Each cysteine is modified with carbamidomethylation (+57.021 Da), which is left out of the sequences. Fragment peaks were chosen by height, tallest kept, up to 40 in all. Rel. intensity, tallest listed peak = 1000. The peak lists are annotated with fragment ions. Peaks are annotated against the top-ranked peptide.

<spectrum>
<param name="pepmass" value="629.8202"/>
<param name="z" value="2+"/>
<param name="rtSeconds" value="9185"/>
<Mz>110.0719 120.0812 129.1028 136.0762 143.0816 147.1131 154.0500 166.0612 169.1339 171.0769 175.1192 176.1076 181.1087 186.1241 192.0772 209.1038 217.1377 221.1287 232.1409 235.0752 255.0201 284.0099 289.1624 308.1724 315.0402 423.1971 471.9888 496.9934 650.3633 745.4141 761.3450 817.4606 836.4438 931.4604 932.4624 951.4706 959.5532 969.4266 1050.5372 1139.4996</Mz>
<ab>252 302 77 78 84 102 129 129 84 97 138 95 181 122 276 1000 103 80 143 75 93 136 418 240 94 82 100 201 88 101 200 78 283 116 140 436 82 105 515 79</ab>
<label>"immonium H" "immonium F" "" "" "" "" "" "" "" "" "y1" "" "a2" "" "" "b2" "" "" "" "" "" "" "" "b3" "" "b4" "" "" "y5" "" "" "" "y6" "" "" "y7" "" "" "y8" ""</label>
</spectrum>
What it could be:
1) AHVDWFTNIR | 0.99
Mods: none
Chemical formula: C58H83N17O15
Calculated monoisotopic mass: 1257.6255 Da
Mass error: +0.3 ppm
Matched intensity: 49%
Backbone bonds with an ion: 5 of 9
From protein: Mitochondrial inner membrane protease ATP23 homolog (ATP23, Q9Y6H3)
Protein positions: 136-145
Species: Homo sapiens
Precursor neutral mass: 1257.626 Da

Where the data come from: This one is from Homo sapiens. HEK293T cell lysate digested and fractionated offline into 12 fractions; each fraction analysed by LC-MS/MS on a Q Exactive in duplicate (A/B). Conditions of this sample: strain: HEK293T; material: cells; method: Q Exactive, data-dependent MS/MS. The protease here was trypsin. The spectra were recorded with HCD fragmentation.